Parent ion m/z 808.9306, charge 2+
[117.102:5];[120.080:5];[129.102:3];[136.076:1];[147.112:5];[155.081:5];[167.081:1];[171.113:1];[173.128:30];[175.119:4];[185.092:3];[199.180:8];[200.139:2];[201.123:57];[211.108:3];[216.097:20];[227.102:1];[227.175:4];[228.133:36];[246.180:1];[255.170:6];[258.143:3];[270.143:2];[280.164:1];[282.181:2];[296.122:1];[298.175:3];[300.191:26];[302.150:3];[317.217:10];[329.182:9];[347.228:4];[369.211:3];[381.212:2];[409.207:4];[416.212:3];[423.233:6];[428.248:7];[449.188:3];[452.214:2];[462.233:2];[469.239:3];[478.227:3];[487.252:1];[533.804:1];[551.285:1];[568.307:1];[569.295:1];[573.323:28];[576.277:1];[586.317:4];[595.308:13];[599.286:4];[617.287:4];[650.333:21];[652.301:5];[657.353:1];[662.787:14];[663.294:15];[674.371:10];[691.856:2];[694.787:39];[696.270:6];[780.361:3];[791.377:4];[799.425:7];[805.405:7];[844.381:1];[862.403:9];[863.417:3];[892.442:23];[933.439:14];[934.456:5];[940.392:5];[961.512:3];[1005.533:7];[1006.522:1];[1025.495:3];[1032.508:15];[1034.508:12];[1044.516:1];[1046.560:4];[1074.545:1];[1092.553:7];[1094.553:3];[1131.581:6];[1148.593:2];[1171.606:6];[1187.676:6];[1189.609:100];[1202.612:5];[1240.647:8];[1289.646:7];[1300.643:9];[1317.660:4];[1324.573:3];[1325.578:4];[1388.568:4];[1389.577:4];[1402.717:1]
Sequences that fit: {"SLVQPSLSMTPETVK": 0.99}
Mods: none
Precursor mass error: -1.5 ppm
From protein: SR-related and CTD-associated factor 8 (SCAF8, Q9UPN6)
Taxon: Homo sapiens
Stretches of unproven order: S1-L2, P11-E12
Assigned peaks: y1-H2O = 129.102 | y1 = 147.112 | internal-PS-H2O = 167.081 | a2 = 173.128 | internal-PS = 185.092 | internal-VQ-CO = 200.139 | b2 = 201.123 | internal-PE = 227.102 | internal-VQ = 228.133 | y2 = 246.180 | internal-PSL-H2O = 280.164 | b3-H2O = 282.181 | internal-PSL = 298.175 | b3 = 300.191 | y3 = 347.228 | b4 = 428.248 | y5 = 573.323 | y11++ = 595.308 | y12-H2O++ = 650.333 | y6 = 674.371 | y7 = 805.405 | y8 = 892.442 | y9 = 1005.533 | y10-H2O = 1074.545 | y10 = 1092.553 | y11-H2O = 1171.606 | y11 = 1189.609 | y12-NH3 = 1300.643 | y12 = 1317.660

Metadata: The sample under study is from Homo sapiens. Conditions of this sample: strain: K562; treatment: none (nuclear proteome); extract: nuclear extract, FASP digest; method: label-free, SAX fractionation; fraction: SAX pH 11. The technique used to fragment the peptides was HCD.